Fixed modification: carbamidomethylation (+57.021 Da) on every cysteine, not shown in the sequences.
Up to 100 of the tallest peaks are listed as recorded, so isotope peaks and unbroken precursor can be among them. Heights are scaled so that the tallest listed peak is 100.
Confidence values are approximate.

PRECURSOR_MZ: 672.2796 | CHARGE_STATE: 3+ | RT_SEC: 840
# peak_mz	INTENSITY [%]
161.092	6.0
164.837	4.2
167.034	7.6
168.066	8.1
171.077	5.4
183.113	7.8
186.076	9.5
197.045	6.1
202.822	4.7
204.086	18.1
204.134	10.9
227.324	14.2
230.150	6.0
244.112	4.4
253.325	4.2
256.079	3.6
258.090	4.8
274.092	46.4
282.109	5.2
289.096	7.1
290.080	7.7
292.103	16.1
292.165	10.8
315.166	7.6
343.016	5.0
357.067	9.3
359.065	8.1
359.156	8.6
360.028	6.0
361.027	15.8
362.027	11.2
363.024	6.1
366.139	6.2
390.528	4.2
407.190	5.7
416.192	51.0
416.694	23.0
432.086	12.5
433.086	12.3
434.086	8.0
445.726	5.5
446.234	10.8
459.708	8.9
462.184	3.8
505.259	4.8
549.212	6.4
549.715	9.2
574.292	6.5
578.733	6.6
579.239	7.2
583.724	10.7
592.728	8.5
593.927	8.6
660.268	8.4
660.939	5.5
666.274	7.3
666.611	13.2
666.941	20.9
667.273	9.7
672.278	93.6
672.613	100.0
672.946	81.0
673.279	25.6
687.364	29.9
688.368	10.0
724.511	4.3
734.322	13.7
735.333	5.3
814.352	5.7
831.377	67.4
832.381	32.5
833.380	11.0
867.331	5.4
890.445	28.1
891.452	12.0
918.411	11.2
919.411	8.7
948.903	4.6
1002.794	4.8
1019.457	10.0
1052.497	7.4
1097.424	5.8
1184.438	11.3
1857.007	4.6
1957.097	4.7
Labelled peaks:
672.61: precursor+++ iso1
672.28: precursor+++
672.95: precursor+++ iso2
831.38: y7
416.19: y7++
832.38: y7 iso1
673.28: precursor+++ iso3
416.69: y7++ iso1
666.94: precursor-NH3+++ iso1
734.32: y6
666.61: precursor-NH3+++
1184.44: b10
918.41: y8
833.38: y7 iso2
204.13: y2
292.17: b2
446.23: y4
583.72: b10-H2O++
1019.46: y9
667.27: precursor-NH3+++ iso2
459.71: y8++
919.41: y8 iso1
359.16: y6-NH3++
592.73: b10++
290.08: int. CE
315.17: y3-NH3
666.27: precursor-H2O+++
579.24: b5
289.10: int. QC
574.29: y5
549.21: b9++
1097.42: b9
814.35: y7-NH3
407.19: b3
867.33: b7
258.09: int. PC
Putative peptide: YKDGDQCETSPCQNQGK
Match confidence: 99%
Modifications: only the fixed ones
Elemental formula: C79H123N25O33S2
Calculated mass: 2013.8157 Da
Precursor mass error: +0.7 ppm
Intensity explained: 62%
Cleavages seen: 11 of 16
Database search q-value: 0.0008
Precursor neutral mass: 2013.817 Da
Order not fixed by the main ion series: Y1-K2, G4-D5, Q6-C7, N14-Q15, G16-K17

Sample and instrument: Proteins digested either in solution (ISD) or by protein aggregation capture (PAC); optional plasma pretreatments coded SMSC and RPR; LC-MS/MS proteomics. Sample conditions: material: plasma. Digestion: trypsin. Fragmentation = HCD.